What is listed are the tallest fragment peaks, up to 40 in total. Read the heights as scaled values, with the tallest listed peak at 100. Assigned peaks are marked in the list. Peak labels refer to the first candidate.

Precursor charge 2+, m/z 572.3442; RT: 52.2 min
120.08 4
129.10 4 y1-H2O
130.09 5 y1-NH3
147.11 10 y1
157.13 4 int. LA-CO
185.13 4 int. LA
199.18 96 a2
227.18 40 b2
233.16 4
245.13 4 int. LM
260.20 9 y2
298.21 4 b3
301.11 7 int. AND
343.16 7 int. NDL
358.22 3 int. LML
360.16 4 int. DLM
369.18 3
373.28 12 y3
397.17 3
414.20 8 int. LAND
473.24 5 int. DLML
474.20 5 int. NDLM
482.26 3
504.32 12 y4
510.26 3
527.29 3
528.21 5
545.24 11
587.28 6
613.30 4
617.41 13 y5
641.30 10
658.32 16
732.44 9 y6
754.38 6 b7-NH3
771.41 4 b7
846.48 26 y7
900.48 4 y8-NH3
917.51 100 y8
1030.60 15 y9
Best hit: LLANDLMLIK (very strong, 99%)
Modifications: none; Chemical formula: C52H94N12O14S; Theoretical neutral mass: 1142.6733 Da; Intensity explained: 85%; Bonds covered: 9 of 9; Taxon: Homo sapiens; Residues the ladder does not order: none

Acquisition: The biological source of the sample is Homo sapiens. Peptide fragmentation: HCD.